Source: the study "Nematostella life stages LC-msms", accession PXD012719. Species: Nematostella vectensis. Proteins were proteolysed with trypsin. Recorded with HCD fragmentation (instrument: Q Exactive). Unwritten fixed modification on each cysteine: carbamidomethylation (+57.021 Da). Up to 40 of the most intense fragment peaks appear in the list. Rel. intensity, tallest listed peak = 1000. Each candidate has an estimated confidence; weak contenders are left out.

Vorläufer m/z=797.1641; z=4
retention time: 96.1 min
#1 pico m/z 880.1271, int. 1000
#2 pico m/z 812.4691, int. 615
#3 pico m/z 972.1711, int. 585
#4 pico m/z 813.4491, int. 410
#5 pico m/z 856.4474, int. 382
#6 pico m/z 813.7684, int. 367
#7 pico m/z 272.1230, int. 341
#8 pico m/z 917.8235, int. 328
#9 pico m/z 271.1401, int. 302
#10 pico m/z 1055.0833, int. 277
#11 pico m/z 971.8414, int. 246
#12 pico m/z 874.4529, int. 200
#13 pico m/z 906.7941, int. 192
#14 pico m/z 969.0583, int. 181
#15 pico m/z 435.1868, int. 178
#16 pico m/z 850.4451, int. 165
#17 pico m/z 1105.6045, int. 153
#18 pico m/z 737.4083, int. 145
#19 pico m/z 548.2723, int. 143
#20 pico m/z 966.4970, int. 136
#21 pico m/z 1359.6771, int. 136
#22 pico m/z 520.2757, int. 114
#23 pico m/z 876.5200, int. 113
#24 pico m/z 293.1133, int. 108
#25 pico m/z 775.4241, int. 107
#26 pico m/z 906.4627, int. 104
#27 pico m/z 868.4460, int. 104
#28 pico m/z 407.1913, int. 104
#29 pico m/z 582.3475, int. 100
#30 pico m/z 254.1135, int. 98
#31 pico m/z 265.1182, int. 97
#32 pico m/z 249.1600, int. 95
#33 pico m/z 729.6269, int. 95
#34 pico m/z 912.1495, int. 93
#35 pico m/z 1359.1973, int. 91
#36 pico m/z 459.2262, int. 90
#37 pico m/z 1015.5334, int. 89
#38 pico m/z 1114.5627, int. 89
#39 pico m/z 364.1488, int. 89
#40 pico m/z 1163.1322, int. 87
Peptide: AAEYLAENNTGDNAKPVVSFIAGVTAPPGRR
P(correct): 0.90
Mods: none | Theoretical neutral mass: 3184.6265 Da | Precursor mass error: +0.2 ppm | Protein: Succinate--CoA ligase [ADP/GDP-forming] subunit alpha, mitochondrial (NEMVEDRAFT_v1g246109, A7SLY9) | Residues whose order the peaks leave open: A1-E3, E7-N8, G11-D12, N13-A14, P16-A26, P27-R31
Peaks accounted for:
#1 pico m/z 880.1271, int. 1000 = y26+++
#2 pico m/z 812.4691, int. 615 = y16++
#3 pico m/z 972.1711, int. 585 = y28+++
#4 pico m/z 813.4491, int. 410 = unknown
#5 pico m/z 856.4474, int. 382 = y25+++
#6 pico m/z 813.7684, int. 367 = unknown
#7 pico m/z 272.1230, int. 341 = b3
#8 pico m/z 917.8235, int. 328 = y27+++
#9 pico m/z 271.1401, int. 302 = unknown
#10 pico m/z 1055.0833, int. 277 = y21++
#11 pico m/z 971.8414, int. 246 = unknown
#12 pico m/z 874.4529, int. 200 = unknown
#13 pico m/z 906.7941, int. 192 = unknown
#14 pico m/z 969.0583, int. 181 = y19++
#15 pico m/z 435.1868, int. 178 = b4
#16 pico m/z 850.4451, int. 165 = unknown
#17 pico m/z 1105.6045, int. 153 = y22++
#18 pico m/z 737.4083, int. 145 = y22+++
#19 pico m/z 548.2723, int. 143 = b5
#20 pico m/z 966.4970, int. 136 = unknown
#21 pico m/z 1359.6771, int. 136 = unknown
#22 pico m/z 520.2757, int. 114 = a5
#23 pico m/z 876.5200, int. 113 = y17++
#24 pico m/z 293.1133, int. 108 = int(EY)
#25 pico m/z 775.4241, int. 107 = y23+++
#26 pico m/z 906.4627, int. 104 = unknown
#27 pico m/z 868.4460, int. 104 = unknown
#28 pico m/z 407.1913, int. 104 = a4
#29 pico m/z 582.3475, int. 100 = y5
#30 pico m/z 254.1135, int. 98 = b3-H2O
#31 pico m/z 265.1182, int. 97 = int(EY-CO)
#32 pico m/z 249.1600, int. 95 = unknown
#33 pico m/z 729.6269, int. 95 = unknown
#34 pico m/z 912.1495, int. 93 = unknown
#35 pico m/z 1359.1973, int. 91 = unknown
#36 pico m/z 459.2262, int. 90 = unknown
#37 pico m/z 1015.5334, int. 89 = unknown
#38 pico m/z 1114.5627, int. 89 = unknown
#39 pico m/z 364.1488, int. 89 = int(AEY)
#40 pico m/z 1163.1322, int. 87 = unknown